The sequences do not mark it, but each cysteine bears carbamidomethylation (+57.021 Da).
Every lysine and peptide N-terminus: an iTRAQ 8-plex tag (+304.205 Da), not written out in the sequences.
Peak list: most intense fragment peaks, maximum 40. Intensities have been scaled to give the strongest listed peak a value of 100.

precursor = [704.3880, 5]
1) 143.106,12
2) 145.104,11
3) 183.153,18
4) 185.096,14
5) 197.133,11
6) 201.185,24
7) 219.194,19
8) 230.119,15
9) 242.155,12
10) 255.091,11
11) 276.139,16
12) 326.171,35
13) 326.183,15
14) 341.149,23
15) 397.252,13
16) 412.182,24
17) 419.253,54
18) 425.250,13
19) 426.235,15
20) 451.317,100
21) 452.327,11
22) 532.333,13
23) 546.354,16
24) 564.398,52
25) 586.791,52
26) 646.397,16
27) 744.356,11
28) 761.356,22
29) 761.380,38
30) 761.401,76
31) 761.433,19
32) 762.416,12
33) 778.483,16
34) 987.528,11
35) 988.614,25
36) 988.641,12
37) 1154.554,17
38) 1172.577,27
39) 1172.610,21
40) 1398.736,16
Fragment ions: 451.317 = y1+, 564.398 = y2+, 778.483 = y4+, 988.641 = y6+, 419.253 = b1+, 532.333 = b2+, 761.401 = b4+, 1172.577 = b8+, 1398.736 = b10+, 1154.554 = b8-H2O+, 326.171 = int PLD, 412.182 = int PENA
Candidates, best first:
1) NLNDPENAIIGAFAGALTGAITTPLDVIK - 90%
Modified residues: only the fixed ones | Molecular formula: C144[13C]14H261N39[15N]2O48 | Calculated mass: 3516.9653 Da | Precursor error: -17.5 ppm | Share of listed intensity explained: 47% | Cleavages seen: 9 of 28 | Stretches of unproven order: N3-D4, P5-A8, G11-T23, P24-L25, D26-V27

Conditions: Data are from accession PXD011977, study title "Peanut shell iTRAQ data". Sample source (organism): Arachis hypogaea. Sample conditions: run type: fraction series; material: shell; extract: high-pH reversed-phase peptide fraction; itraq channels: mixed treatment conditions. The digest was prepared with trypsin. The instrument in this experiment was TripleTOF 5600.